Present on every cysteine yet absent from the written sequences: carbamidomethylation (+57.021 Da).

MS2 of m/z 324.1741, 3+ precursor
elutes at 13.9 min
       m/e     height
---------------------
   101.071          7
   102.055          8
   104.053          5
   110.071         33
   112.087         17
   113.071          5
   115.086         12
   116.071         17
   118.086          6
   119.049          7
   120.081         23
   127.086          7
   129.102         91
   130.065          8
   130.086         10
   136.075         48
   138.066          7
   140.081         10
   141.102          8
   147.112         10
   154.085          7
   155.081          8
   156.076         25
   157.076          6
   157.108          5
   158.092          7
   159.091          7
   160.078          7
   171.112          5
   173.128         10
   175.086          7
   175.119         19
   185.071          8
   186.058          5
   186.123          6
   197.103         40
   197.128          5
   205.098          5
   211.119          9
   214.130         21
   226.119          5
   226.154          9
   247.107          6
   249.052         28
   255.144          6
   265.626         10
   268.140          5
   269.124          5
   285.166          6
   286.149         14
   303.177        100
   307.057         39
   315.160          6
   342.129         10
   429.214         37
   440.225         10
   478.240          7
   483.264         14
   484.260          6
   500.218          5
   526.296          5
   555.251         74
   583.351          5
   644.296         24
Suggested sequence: IGRPEDQR (0.99)
Modified residues: none; Monoisotopic mass: 969.4992 Da; Cleavages seen: 5 of 7; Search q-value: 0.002; Observed mass: 969.500 Da
Fragment annotation:
- 175.119: y1 +R
- 303.177: y2 +Q
- 644.296: y5 +PED
- 429.214: y7^2 +GR
- 171.112: b2 +IG
- 157.108: y1-H2O
- 158.092: y1-NH3
- 285.166: y2-H2O
- 286.149: y2-NH3
- 342.129: int. PED
- 440.225: int. GRPE
- 101.071: Q immonium
- 102.055: E immonium
- 112.087: R-NH3 immonium

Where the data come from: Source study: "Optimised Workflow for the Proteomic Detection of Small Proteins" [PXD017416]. Species sampled: Bacillus subtilis subsp. subtilis str. 168. The sample was digested using trypsin. Dissociation method: HCD.